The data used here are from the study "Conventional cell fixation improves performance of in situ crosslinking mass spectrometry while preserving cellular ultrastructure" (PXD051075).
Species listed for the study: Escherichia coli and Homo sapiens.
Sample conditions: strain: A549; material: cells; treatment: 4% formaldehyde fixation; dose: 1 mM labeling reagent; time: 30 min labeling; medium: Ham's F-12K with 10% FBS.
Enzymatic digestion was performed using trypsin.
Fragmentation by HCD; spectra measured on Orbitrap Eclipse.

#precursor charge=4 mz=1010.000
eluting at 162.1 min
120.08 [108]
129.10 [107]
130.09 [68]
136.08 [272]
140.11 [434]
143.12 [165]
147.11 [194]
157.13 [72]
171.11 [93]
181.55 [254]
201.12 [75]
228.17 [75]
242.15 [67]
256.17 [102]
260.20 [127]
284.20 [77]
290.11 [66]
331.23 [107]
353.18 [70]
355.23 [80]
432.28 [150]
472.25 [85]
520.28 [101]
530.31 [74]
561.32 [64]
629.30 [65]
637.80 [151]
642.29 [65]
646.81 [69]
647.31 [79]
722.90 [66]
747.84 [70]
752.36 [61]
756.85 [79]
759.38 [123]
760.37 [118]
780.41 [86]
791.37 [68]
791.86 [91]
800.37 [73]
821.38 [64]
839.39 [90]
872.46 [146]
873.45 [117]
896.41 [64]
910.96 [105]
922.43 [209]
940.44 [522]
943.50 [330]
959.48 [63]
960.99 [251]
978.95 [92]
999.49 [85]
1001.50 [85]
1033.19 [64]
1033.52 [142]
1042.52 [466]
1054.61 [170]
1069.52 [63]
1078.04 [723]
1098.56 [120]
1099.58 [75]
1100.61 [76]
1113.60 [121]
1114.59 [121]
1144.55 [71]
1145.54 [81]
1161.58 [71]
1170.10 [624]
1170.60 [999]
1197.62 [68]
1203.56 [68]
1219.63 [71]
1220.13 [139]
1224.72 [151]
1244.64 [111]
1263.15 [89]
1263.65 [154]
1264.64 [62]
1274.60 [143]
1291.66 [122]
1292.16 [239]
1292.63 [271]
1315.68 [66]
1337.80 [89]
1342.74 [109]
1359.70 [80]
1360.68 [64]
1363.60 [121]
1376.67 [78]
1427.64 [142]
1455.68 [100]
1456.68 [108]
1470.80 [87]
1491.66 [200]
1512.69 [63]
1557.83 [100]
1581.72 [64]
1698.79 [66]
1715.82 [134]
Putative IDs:
  LSLEGDHSTPPSAYGSVK(prop)AYTNFDAERDALNIETAIK, probability 0.90
Modifications: propionylation on K18 | Bond coverage: 18 of 36 | Neutral mass: 4035.971 Da | Order taken from the database: L1-S2, L3-H7, P10-A13, T21-F23, D24-I32
Peak labels: immonium F (120.08); y1-H2O (129.10); y1-NH3 (130.09); immonium Y (136.08); y1 (147.11); b2 (201.12); K(prop)A-CO internal (228.17); K(prop)A internal (256.17); y2 (260.20); VK(prop) internal (284.20); y3 (331.23); PPSA internal (353.18); VK(prop)A internal (355.23); y4 (432.28); y14^3+ (520.28); y5 (561.32); b13-H2O^2+ (637.80); b13^2+ (646.81); b13^2+ iso1 (647.31); b15-H2O^2+ (747.84); b7 (752.36); b15^2+ (756.85); y20^3+ (780.41); b16-H2O^2+ (791.37); b16-H2O^2+ iso1 (791.86); b16^2+ (800.37); b8-H2O (821.38); b8 (839.39); b9-H2O (922.43); b9 (940.44); y17^2+ (960.99); y28^3+ (1033.19); y18-H2O^2+ (1033.52); y18^2+ (1042.52); y19-NH3^2+ (1069.52); y19^2+ (1078.04); y20-NH3^2+ (1161.58); y20^2+ (1170.10); y20^2+ iso1 (1170.60); b12-H2O (1203.56); y21^2+ (1219.63); y21^2+ iso1 (1220.13); y22^2+ (1263.15); y22^2+ iso1 (1263.65); b13-H2O (1274.60); y23^2+ (1291.66); y23^2+ iso1 (1292.16); b14 (1455.68); b14 iso1 (1456.68); b15 (1512.69); b16-H2O (1581.72); b17 (1698.79)